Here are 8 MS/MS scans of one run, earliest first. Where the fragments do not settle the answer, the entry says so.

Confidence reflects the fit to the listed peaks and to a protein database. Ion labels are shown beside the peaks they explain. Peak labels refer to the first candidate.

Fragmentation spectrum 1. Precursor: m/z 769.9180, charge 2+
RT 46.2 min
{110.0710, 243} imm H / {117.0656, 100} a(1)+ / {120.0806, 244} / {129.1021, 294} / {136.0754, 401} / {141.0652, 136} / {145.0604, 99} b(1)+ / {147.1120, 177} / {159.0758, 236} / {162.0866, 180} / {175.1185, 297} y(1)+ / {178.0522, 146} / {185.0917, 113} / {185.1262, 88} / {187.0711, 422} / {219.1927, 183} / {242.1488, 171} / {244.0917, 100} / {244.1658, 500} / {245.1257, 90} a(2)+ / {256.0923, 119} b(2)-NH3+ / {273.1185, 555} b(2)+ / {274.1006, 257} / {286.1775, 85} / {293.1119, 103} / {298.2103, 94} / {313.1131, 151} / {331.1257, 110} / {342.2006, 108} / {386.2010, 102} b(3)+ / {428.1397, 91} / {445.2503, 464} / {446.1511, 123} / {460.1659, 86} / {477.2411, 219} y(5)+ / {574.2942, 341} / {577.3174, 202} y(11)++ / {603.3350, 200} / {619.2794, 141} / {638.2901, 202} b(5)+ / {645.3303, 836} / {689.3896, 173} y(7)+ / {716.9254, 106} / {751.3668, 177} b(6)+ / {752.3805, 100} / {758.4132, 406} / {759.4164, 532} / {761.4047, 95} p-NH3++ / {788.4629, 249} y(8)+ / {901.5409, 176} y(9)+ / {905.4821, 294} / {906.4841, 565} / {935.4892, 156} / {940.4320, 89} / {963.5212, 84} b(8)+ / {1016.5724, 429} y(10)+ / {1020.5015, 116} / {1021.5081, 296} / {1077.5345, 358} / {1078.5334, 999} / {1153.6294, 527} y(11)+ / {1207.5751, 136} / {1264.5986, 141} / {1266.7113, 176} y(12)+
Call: (cam)-SQIHDIVLVGGSTR, probability 0.40 / anything else, probability 0.60

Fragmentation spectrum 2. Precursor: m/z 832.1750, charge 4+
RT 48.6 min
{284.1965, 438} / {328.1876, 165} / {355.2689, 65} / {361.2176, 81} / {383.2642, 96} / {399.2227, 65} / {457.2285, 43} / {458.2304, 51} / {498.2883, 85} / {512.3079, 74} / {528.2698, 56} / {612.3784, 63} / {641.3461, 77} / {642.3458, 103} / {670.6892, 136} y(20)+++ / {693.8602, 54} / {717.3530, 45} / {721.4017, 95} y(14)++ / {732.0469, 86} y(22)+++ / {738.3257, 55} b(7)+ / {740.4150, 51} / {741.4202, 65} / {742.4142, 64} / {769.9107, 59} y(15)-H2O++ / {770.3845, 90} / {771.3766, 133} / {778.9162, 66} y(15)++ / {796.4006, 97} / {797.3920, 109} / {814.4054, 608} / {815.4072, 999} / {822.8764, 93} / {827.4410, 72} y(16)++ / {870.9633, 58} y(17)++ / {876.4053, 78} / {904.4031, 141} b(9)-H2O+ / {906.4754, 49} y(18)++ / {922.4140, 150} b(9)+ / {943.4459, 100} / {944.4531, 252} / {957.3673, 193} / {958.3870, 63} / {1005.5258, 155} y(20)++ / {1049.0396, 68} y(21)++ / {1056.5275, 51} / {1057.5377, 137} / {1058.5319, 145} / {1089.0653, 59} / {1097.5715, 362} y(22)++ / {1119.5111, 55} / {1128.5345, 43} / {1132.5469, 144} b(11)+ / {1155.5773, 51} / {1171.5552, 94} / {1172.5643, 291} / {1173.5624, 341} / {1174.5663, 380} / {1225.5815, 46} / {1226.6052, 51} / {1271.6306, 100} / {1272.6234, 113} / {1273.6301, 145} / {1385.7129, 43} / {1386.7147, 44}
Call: TPSPPEEPSPLPSPTASPN(deam)HTLAPASPAPARPR, probability 0.85 / anything else, probability 0.15
Modifications: deamidation on N19
Theoretical neutral mass: 3324.6739 Da
Explained intensity: 20%
Bond coverage: 10 of 32

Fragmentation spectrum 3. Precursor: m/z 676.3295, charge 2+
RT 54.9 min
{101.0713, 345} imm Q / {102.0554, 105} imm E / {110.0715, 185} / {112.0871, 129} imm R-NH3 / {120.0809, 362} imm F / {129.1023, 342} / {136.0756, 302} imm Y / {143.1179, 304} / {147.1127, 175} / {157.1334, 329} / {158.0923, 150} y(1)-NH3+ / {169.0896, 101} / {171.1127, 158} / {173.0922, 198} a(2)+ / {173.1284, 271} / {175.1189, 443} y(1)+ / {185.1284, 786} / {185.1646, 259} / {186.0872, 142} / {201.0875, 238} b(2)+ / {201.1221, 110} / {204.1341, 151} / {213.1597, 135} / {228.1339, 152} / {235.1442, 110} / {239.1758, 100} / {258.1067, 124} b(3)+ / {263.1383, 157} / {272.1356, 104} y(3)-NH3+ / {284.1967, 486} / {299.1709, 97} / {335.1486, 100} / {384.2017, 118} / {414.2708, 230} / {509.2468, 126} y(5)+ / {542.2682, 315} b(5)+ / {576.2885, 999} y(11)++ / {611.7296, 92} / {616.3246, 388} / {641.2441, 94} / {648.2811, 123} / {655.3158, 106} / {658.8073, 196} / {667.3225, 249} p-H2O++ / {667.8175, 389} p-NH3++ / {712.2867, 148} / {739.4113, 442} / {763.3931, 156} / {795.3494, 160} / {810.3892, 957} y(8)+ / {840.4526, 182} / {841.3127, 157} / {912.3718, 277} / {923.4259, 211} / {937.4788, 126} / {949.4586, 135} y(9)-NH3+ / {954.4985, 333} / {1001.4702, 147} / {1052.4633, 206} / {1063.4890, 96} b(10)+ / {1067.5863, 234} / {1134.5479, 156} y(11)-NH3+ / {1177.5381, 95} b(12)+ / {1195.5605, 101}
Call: AEGQRPGFGYGGR, probability 0.99
Modifications: none
Theoretical neutral mass: 1350.6429 Da
Explained intensity: 40%
Bond coverage: 6 of 12

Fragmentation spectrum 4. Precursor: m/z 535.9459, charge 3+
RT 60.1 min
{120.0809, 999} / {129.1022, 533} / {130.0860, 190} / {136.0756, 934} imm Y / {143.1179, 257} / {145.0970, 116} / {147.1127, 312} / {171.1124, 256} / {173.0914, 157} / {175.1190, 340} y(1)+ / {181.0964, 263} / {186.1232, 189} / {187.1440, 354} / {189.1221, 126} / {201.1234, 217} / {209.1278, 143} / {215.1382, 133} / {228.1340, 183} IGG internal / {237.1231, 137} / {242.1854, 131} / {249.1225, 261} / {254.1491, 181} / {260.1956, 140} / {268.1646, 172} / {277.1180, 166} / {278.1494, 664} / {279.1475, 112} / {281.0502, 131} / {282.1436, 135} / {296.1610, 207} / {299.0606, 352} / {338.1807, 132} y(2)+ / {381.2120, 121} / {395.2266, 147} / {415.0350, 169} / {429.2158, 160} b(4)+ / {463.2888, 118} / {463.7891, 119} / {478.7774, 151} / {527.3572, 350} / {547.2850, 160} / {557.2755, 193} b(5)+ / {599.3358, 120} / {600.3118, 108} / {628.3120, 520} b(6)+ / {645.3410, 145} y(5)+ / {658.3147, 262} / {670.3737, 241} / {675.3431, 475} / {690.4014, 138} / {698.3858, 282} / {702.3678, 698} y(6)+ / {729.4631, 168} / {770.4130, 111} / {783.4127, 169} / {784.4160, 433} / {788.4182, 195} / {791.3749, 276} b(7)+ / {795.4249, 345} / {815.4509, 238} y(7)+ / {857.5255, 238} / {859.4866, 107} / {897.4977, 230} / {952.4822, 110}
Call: M(ox)T(-h2o)VVQAYIGGIHYR, probability 0.85 / anything else, probability 0.15
Modifications: oxidation on M1 and dehydration on T2
Theoretical neutral mass: 1604.8133 Da
Explained intensity: 24%
Bond coverage: 8 of 13

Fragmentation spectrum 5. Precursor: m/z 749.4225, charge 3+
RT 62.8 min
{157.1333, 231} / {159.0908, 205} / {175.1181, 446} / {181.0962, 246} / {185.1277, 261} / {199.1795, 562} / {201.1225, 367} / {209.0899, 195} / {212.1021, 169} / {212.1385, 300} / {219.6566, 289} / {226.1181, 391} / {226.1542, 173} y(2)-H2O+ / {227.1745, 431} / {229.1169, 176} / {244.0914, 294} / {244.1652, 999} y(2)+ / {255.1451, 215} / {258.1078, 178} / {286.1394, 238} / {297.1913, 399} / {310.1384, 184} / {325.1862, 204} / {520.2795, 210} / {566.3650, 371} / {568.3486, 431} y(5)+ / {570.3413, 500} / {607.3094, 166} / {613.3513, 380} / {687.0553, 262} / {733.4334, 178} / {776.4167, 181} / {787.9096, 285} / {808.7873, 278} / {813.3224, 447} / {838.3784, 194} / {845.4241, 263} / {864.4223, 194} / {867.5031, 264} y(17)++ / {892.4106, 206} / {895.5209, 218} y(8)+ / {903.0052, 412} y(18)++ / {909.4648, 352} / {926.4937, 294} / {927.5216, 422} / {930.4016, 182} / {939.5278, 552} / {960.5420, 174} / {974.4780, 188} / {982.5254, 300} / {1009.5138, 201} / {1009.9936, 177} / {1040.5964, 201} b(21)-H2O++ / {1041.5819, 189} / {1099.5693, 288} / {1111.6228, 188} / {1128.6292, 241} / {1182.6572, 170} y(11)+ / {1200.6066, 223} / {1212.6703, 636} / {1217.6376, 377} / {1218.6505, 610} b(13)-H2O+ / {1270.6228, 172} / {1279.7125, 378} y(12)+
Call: VSPRAASPAKPSSLDLVPNLPK isolated at M+2, probability 0.60 / anything else, probability 0.40

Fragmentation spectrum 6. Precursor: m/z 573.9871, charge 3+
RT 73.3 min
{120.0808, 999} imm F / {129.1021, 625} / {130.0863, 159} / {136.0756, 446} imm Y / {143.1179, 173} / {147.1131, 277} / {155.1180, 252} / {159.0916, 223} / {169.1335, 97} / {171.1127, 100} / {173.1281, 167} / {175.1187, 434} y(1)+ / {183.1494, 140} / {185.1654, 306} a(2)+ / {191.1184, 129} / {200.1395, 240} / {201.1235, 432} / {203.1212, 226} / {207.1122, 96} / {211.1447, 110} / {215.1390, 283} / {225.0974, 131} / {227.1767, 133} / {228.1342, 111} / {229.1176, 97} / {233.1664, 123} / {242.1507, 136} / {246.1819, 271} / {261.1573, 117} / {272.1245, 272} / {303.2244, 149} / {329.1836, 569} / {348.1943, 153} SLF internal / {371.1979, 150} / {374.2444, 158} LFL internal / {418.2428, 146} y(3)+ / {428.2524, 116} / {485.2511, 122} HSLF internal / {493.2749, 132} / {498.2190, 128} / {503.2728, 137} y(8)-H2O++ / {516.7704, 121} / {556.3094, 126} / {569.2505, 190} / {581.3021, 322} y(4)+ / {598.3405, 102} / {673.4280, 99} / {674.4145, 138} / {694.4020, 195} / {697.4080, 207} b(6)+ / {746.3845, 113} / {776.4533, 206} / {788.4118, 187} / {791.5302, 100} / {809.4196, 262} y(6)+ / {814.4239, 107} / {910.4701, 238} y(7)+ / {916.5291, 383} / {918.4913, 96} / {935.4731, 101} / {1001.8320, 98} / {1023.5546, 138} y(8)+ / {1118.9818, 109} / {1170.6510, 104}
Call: LVHSLFLTDLYKDR, probability 0.99
Modifications: none
Theoretical neutral mass: 1718.9356 Da
Explained intensity: 31%
Bond coverage: 6 of 13

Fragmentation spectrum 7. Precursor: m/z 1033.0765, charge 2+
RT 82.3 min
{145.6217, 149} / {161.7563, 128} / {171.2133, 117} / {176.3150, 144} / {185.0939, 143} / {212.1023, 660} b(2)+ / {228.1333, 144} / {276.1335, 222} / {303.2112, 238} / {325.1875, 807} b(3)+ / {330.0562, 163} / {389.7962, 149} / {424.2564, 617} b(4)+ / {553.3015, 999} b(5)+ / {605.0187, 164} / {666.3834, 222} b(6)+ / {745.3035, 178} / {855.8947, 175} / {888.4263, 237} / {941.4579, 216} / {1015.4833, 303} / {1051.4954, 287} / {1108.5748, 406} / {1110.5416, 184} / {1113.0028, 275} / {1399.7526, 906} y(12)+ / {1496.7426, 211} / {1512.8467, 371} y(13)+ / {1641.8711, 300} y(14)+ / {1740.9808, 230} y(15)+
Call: (cam)-PGIVELPTLEELKVDEVK, probability 0.40 / anything else, probability 0.60

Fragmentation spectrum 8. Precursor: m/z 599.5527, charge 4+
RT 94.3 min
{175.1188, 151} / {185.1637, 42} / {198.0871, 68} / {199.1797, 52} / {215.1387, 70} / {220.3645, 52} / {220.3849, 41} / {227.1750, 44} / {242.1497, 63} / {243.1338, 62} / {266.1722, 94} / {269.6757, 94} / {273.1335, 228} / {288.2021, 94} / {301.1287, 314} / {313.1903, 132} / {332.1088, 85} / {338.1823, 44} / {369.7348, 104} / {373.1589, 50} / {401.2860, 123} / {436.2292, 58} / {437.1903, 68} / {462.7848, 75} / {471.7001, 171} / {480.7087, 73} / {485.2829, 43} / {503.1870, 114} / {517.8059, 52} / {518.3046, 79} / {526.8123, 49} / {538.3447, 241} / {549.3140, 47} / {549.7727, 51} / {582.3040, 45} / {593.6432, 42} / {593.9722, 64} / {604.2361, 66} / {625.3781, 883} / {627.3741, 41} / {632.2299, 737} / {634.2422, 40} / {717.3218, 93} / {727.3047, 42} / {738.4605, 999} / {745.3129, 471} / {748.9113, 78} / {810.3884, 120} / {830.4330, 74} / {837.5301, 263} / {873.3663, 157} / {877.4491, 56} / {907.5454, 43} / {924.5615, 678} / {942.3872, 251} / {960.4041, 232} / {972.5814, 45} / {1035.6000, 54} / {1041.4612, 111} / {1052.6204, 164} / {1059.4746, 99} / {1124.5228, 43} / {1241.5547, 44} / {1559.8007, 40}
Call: not identified

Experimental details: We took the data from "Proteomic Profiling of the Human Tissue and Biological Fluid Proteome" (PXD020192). Sample organism: Homo sapiens. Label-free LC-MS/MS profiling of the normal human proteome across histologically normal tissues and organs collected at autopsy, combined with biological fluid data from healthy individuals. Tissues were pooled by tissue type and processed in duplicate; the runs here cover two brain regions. Recorded for this sample: material: frontal cortex; clinical group: normal. Enzymatic digestion was performed using trypsin. Spectra were recorded on Q Exactive HF using HCD fragmentation.